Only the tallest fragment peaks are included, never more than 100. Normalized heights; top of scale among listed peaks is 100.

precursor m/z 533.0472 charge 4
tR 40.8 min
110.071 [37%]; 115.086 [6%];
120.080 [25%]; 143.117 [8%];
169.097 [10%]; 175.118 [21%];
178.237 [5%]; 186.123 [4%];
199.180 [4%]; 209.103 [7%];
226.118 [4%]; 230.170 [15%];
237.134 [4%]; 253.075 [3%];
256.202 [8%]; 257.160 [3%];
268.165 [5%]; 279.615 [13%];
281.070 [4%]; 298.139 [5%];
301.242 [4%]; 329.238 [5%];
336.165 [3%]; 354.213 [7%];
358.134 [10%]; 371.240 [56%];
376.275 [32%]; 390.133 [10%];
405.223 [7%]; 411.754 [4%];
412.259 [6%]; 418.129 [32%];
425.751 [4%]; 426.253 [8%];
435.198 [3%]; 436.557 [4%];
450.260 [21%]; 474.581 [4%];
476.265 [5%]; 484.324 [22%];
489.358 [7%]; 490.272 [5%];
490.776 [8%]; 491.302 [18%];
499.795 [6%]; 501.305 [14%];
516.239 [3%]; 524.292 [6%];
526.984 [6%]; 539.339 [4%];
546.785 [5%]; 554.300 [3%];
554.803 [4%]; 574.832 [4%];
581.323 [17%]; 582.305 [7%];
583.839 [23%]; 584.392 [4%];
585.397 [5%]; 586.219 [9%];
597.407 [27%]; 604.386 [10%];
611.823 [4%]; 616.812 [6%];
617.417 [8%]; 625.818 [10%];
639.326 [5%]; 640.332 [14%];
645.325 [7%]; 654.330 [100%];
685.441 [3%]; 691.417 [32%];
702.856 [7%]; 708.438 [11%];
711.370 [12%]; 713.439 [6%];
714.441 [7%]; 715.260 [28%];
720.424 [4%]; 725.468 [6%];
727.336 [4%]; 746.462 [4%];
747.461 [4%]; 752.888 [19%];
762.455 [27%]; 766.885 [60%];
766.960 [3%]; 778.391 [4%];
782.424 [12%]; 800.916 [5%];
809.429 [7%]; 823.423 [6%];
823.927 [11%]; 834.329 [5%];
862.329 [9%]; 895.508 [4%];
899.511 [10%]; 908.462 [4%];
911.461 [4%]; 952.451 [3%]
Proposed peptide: [TMT6plex]-VHDERPEASGPQLLPVR - very strong, 99%
Elemental formula: C90[13C]4H154N27[15N]O28
Precursor error: +0.2 ppm
Intensity explained: 42%
Bond coverage: 11 of 16
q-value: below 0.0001
Taxon: Felis catus
Residues whose order the peaks leave open: H2-D3, E4-E7, P15-V16
Assigned peaks: 175.118 -> y1, 371.240 -> y3, 186.123 -> y3(2+), 484.324 -> y4, 597.407 -> y5, 725.468 -> y6, 329.238 -> b1, 581.323 -> b3, 546.785 -> b7(2+), 582.305 -> b8(2+), 625.818 -> b9(2+), 654.330 -> b10(2+), 436.557 -> b10(3+), 702.856 -> b11(2+), 766.885 -> b12(2+), 823.423 -> b13(2+), 257.160 -> y2-NH3, 354.213 -> y3-NH3, 708.438 -> y6-NH3, 823.927 -> y15-NH3(2+), 616.812 -> b9-H2O(2+), 645.325 -> b10-H2O(2+), 301.242 -> a1, 226.118 -> int(PQ), 298.139 -> int(PEA), 110.071 -> immonium H, 230.170 -> cleaved tag

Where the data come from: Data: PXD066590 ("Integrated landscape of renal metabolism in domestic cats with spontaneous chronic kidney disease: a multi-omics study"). Sample from Felis catus. Sample details: material: kidney cortex. Digest: trypsin. The instrument was Orbitrap Fusion Lumos.